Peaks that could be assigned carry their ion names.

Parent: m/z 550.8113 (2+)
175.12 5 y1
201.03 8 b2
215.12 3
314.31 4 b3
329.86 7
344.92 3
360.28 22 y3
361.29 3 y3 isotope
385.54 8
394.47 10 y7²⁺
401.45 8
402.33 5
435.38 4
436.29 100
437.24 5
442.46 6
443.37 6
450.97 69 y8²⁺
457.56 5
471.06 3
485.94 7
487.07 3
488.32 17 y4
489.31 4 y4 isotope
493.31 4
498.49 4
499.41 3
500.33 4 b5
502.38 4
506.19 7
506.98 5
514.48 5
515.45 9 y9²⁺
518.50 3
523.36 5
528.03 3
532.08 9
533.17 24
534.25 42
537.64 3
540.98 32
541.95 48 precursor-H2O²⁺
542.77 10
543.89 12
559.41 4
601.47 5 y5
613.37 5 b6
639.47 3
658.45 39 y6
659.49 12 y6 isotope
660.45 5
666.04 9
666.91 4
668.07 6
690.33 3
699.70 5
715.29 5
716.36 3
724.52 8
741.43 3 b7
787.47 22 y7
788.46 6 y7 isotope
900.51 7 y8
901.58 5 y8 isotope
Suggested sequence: AEIEGLKGQR
Match confidence: 0.99
PTMs: none | Elemental formula: C46H81N15O16 | Protein match: Keratin, type II cytoskeletal 8 (KRT8, P05787) | Taxon: Homo sapiens

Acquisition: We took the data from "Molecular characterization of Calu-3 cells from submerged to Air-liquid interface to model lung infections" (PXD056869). Sample organism: Homo sapiens. Sample details: strain: Calu-3; material: lung epithelial cells. Cleaved with trypsin. The fragmentation method was CID, and the measurements were made on LTQ Orbitrap Velos. Fragment masses are of low resolution, good to about 0.5 m/z.